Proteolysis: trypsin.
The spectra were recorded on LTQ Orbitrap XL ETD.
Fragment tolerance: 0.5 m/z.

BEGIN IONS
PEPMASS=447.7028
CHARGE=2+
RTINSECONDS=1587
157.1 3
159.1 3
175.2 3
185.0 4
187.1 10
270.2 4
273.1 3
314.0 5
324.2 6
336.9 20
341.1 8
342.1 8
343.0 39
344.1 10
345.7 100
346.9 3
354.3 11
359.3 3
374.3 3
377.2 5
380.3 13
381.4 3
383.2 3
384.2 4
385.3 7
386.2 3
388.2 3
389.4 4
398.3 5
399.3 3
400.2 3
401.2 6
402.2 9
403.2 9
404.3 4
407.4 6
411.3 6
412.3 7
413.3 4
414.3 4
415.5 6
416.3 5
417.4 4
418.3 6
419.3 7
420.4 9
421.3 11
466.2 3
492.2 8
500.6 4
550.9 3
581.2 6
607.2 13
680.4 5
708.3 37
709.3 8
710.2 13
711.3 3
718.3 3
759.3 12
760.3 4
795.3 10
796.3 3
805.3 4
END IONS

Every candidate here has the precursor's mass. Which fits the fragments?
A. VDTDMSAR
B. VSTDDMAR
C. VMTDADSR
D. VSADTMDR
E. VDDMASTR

Candidate B. Matching the b and y ions to the spectrum gives 5 for A, 10 for B, 4 for C, 7 for D and 5 for E.

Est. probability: 0.99
Fragment assignments: 175.2 is y1 | 377.2 is y3 | 492.2 is y4 | 607.2 is y5 | 708.3 is y6 | 795.3 is y7 | 187.1 is b2 | 403.2 is b4 | 157.1 is y1-H2O | 345.7 is y6-H2O 2+ | 270.2 is b3-H2O | 385.3 is b4-H2O | 159.1 is a2 | 709.3 is y6 iso1 | 796.3 is y7 iso1